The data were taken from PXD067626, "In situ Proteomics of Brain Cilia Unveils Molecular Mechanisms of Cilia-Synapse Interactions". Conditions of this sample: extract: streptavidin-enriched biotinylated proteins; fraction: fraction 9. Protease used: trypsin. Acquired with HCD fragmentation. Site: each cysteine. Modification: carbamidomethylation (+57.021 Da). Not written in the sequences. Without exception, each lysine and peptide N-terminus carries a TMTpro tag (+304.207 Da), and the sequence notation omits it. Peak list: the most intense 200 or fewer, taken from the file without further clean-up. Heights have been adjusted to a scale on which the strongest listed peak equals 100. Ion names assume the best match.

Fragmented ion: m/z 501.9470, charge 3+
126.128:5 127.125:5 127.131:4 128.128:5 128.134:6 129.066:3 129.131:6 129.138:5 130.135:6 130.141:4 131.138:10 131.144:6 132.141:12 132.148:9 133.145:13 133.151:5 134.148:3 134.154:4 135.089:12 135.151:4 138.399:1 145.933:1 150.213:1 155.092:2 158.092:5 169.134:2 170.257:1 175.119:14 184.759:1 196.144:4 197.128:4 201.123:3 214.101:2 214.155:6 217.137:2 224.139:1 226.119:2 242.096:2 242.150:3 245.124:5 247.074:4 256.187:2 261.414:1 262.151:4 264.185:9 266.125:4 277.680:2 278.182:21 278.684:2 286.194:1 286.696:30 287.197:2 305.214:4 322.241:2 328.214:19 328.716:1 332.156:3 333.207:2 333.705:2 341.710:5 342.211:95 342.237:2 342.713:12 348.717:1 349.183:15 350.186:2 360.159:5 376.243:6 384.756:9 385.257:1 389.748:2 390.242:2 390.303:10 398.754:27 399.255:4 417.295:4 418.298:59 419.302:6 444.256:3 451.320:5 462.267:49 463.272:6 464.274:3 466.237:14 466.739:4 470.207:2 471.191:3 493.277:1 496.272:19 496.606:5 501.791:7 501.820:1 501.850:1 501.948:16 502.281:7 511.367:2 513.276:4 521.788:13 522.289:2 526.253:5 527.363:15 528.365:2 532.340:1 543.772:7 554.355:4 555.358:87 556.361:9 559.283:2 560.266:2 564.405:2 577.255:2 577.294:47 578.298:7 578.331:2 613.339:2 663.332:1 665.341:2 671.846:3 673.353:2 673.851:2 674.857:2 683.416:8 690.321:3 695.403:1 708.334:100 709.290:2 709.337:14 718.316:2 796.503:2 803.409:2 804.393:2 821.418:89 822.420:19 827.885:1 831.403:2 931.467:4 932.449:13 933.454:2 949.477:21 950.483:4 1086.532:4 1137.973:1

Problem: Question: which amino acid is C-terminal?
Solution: R (arginine).

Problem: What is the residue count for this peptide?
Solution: The peptide has 10 residues.

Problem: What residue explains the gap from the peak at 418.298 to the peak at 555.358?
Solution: Between the peaks lies a gap of 137.060, matching histidine (H), for which the residue mass is 137.059.

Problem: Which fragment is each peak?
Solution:
175.12 y_1+
262.15 y_2+
349.18 y_3+
462.27 y_4+
577.29 y_5+
708.33 y_6+
821.42 y_7+
949.48 y_8+
1086.53 y_9+
543.77 y_9++
418.30 b_1+
555.36 b_2+
278.18 b_2++
683.42 b_3+
342.21 b_3++
796.50 b_4+
398.75 b_4++
521.79 b_6++
578.33 b_7++
158.09 y_1-NH3+
245.12 y_2-NH3+
332.16 y_3-NH3+
444.26 y_4-H2O+
559.28 y_5-H2O+
560.27 y_5-NH3+
690.32 y_6-H2O+
803.41 y_7-H2O+
804.39 y_7-NH3+
931.47 y_8-H2O+
932.45 y_8-NH3+
466.24 y_8-H2O++
333.21 b_3-H2O++
389.75 b_4-H2O++
390.24 b_4-NH3++
513.28 b_6-NH3++
390.30 a_1+
527.36 a_2+
496.27 precursor-NH3+++
501.95 precursor+++
201.12 int. LS
214.16 int. QL-CO
242.15 int. QL
247.07 int. MD
266.13 int. HQ
360.16 int. LMD
305.21 whole tag
126.13 reporter
127.13 reporter
127.13 reporter
128.13 reporter
128.13 reporter
129.13 reporter
129.14 reporter
130.14 reporter
130.14 reporter
131.14 reporter
131.14 reporter
132.14 reporter
132.15 reporter
133.15 reporter
133.15 reporter
134.15 reporter
134.15 reporter
135.15 reporter
278.68 b_2++ M+1
333.71 b_3-H2O++ M+1
342.71 b_3++ M+1
350.19 y_3+ M+1
399.26 b_4++ M+1
419.30 b_1+ M+1
463.27 y_4+ M+1
464.27 y_4+ M+2
466.74 y_8-H2O++ M+1
496.61 precursor-NH3+++ M+1
502.28 precursor+++ M+1
522.29 b_6++ M+1
528.37 a_2+ M+1
556.36 b_2+ M+1
578.30 y_5+ M+1
709.34 y_6+ M+1
822.42 y_7+ M+1
933.45 y_8-NH3+ M+1
950.48 y_8+ M+1

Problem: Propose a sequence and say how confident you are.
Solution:
1) LHQLMDLSSR, probability 99%

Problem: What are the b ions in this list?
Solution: b1, b2, b3, b4, b6 and b7.

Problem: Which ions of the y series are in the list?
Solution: y1, y2, y3, y4, y5, y6, y7, y8 and y9.

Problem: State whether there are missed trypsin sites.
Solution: No missed sites.